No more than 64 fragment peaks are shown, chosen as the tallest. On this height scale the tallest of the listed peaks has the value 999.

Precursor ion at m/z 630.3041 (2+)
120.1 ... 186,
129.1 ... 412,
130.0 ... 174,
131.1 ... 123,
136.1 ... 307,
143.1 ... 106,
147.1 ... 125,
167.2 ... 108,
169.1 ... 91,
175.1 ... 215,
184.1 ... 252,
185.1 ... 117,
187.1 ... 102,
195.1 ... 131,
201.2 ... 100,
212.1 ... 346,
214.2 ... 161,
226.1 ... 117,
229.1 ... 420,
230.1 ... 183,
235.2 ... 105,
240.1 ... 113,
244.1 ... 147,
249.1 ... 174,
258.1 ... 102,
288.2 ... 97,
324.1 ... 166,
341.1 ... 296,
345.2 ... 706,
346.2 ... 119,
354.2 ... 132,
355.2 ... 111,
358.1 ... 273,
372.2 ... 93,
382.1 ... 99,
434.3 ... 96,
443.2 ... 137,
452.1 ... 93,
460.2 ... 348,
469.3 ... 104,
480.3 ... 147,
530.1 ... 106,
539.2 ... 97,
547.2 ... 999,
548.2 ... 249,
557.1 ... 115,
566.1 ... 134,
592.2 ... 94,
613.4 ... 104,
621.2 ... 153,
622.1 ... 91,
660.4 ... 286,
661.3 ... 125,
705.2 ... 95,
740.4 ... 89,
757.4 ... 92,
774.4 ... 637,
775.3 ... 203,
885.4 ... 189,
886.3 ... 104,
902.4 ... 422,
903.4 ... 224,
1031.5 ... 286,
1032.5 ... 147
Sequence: NNEQNISN[Deamidated]GIR (0.99)
Calculated mass: 1258.5902 Da
Error: +2.7 ppm
Intensity explained: 55%
Cleavages seen: 9 of 10
Measured neutral mass: 1258.594 Da
Explained peaks: y5 = 547.2 | y3 = 345.2 | y7 = 774.4 | y8 = 902.4 | b2 = 229.1 | y4 = 460.2 | b2-NH3 = 212.1 | b3-NH3 = 341.1 | y6 = 660.4 | y9 = 1031.5 | b3 = 358.1 | y5 M+1 = 548.2 | y8 M+1 = 903.4 | y1 = 175.1 | y7 M+1 = 775.3 | y8-NH3 = 885.4 | p-H2O++ = 621.2 | y9 M+1 = 1032.5 | y6 M+1 = 661.3 | y8-NH3 M+1 = 886.3 | a2 = 201.2 | y2 = 288.2 | y7-NH3 = 757.4

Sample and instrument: Source species: Plasmodium berghei anka. Sample details: strain: ANKA. Expect fragment mass errors of up to 0.5 m/z.